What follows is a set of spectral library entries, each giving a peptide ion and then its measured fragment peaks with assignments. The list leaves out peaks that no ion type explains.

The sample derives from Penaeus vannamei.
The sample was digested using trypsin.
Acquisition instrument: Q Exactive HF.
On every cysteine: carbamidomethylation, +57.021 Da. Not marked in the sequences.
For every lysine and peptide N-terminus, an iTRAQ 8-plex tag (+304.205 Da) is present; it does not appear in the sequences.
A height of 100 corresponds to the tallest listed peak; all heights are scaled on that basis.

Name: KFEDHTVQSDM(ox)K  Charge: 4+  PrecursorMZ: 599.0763
m_z: 101.07; h: 15; label: immonium Q
m_z: 110.07; h: 100; label: immonium H
m_z: 305.21; h: 45; label: cleaved tag
m_z: 369.26; h: 20; label: b1++
m_z: 422.57; h: 33; label: b5+++
m_z: 451.32; h: 90; label: y1
m_z: 456.26; h: 49; label: b6+++
m_z: 531.96; h: 20; label: b8+++
m_z: 534.35; h: 23; label: y2-CH4SO
m_z: 564.83; h: 74; label: b4++
m_z: 633.35; h: 25; label: b5++
m_z: 674.87; h: 25; label: b6-H2O++
m_z: 736.41; h: 20; label: y4-CH4SO
m_z: 800.42; h: 16; label: y4
Confidence: 95%